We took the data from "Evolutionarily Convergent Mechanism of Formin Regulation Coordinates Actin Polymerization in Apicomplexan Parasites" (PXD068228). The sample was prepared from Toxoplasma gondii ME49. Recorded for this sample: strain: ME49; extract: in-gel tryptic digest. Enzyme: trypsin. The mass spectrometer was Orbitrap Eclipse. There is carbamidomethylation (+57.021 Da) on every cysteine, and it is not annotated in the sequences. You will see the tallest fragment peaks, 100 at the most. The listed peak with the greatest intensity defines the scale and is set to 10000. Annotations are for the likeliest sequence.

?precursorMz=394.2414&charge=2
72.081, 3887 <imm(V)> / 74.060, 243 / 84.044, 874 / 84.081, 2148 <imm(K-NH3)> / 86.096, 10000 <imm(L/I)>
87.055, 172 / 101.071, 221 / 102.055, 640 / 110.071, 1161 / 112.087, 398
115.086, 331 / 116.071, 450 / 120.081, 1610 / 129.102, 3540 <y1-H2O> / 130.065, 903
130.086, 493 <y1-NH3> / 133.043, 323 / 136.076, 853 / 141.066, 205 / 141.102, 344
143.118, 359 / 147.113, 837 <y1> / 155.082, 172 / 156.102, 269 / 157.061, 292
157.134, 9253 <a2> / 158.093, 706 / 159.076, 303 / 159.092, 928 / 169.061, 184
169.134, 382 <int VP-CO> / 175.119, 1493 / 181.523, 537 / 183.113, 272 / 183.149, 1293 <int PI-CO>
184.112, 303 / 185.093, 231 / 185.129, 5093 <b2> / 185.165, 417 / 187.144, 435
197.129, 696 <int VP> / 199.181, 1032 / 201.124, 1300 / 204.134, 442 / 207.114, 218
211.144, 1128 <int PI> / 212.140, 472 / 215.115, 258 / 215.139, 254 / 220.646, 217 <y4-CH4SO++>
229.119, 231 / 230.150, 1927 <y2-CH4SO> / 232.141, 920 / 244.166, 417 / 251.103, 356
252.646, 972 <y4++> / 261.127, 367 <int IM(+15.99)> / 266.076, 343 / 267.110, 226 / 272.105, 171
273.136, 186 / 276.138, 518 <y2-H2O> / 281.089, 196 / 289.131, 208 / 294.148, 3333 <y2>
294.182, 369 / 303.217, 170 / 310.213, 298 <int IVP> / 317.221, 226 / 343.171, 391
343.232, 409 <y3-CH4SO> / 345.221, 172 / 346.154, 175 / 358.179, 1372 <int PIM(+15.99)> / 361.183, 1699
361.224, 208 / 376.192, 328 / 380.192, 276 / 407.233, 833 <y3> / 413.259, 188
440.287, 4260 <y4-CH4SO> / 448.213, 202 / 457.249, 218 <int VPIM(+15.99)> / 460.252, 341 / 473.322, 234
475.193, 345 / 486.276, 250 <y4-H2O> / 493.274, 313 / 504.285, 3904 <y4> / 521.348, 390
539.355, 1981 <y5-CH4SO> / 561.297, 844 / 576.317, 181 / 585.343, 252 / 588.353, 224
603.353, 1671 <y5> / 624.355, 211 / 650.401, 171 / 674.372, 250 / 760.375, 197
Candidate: AIVPIM(+15.99)K
Est. probability: 0.99
Mods: oxidation on M6; Chemical formula: C36H66N8O9S; Calculated monoisotopic mass: 786.4673 Da; Precursor mass error: +1.1 ppm; Share of listed intensity explained: 66%; Protein match: RNA helicase (TGME49_256770, A0A125YSV6); Position in protein: 52-58; Precursor neutral mass: 786.468 Da; Order not shown by the fragments: A1-I2